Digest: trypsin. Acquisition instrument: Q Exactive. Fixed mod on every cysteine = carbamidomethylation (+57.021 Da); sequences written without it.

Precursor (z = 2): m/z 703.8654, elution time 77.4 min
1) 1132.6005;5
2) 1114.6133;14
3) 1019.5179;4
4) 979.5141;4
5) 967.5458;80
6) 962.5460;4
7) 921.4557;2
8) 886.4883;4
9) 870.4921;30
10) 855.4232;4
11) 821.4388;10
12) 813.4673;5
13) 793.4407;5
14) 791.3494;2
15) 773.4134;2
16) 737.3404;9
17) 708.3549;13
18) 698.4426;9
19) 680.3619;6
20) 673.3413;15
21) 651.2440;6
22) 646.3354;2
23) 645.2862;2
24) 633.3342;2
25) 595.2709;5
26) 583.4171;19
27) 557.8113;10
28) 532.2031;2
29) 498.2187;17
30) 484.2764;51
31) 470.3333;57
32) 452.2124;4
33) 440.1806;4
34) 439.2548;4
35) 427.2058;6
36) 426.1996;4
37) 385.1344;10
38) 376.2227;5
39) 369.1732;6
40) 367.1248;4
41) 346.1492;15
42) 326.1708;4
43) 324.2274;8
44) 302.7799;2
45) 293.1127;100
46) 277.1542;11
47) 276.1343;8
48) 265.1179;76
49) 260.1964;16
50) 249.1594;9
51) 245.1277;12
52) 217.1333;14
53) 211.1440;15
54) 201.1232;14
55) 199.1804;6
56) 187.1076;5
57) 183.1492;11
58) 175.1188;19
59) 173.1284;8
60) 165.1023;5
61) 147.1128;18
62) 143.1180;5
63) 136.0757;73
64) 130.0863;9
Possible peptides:
* YEFPGDDLPIIK 0.99
Modified residues: none; Theoretical neutral mass: 1405.7129 Da; Error: +2.4 ppm; Matched intensity: 74%; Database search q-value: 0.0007
Labelled peaks: 147.1128 y(1) | 260.1964 y(2) | 470.3333 y(4) | 583.4171 y(5) | 698.4426 y(6) | 813.4673 y(7) | 870.4921 y(8) | 967.5458 y(9) | 484.2764 y(9)^2 | 1114.6133 y(10) | 557.8113 y(10)^2 | 293.1127 b(2) | 440.1806 b(3) | 130.0863 y(1)-17 | 265.1179 a(2) | 183.1492 internal LP-28 | 211.1440 internal LP | 217.1333 internal FP-28 | 245.1277 internal FP | 324.2274 internal LPI | 326.1708 internal DLP | 385.1344 internal PGDD | 439.2548 internal DLPI | 498.2187 internal PGDDL | 595.2709 internal PGDDLP | 136.0757 Y immonium